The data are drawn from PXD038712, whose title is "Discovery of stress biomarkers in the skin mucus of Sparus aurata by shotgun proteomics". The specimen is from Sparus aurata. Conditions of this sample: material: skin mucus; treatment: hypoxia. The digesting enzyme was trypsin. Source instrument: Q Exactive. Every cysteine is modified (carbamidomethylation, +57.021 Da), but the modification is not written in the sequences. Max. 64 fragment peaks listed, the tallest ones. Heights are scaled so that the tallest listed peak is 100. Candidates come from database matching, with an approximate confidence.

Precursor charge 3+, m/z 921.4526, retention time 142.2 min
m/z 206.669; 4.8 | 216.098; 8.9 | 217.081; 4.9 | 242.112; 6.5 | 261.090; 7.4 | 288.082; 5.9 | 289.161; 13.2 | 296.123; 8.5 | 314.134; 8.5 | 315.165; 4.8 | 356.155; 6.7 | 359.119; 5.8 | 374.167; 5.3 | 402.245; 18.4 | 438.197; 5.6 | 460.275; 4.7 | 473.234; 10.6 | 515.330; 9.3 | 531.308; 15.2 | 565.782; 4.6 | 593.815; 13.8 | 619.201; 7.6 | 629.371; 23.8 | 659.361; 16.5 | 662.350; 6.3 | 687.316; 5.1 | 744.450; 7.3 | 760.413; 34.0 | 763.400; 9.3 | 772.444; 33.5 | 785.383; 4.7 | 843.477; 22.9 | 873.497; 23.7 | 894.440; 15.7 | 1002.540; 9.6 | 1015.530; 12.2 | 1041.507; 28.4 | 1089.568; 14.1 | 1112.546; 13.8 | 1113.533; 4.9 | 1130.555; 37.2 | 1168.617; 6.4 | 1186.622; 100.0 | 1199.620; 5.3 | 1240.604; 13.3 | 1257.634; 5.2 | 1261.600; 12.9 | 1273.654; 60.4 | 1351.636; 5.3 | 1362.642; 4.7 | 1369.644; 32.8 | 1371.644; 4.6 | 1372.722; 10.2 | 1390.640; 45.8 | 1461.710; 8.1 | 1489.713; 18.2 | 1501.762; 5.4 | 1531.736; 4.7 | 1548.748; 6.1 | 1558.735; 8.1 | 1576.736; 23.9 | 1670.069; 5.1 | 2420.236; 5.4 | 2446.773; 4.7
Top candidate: RVFQQLAGDDMEVSPSELMNILNR
Probability correct: 0.90
Theoretical neutral mass: 2761.3527 Da
Matched intensity: 76%
Bonds covered: 18 of 23
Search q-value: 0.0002
Source protein: Calpain small 1a (capns1a, U5YQT2)
Position in protein: 51-74
Measured neutral mass: 2761.336 Da
Order not fixed by the main ion series: R1-Q4, G8-D9, N23-R24
Fragment matches:
internal SE	217.08
internal ME	261.09
internal GDD	288.08
y2	289.16
internal PSE-H2O	296.12
internal PSE	314.13
internal AGDD	359.12
y3	402.25
y4	515.33
b4	531.31
b10(2+)	565.78
y10(2+)	593.82
y5	629.37
b5	659.36
b12-NH3(2+)	687.32
a6	744.45
y6	760.41
b6	772.44
b7	843.48
y7	873.50
y8	1002.54
b9	1015.53
y9	1089.57
b10-H2O	1112.55
b10-NH3	1113.53
b10	1130.56
y10-H2O	1168.62
y10	1186.62
b11	1261.60
y11	1273.65
a12	1362.64
y12	1372.72
b12	1390.64
a13	1461.71
b13	1489.71
y13	1501.76
a14	1548.75
b14-H2O	1558.74
b14	1576.74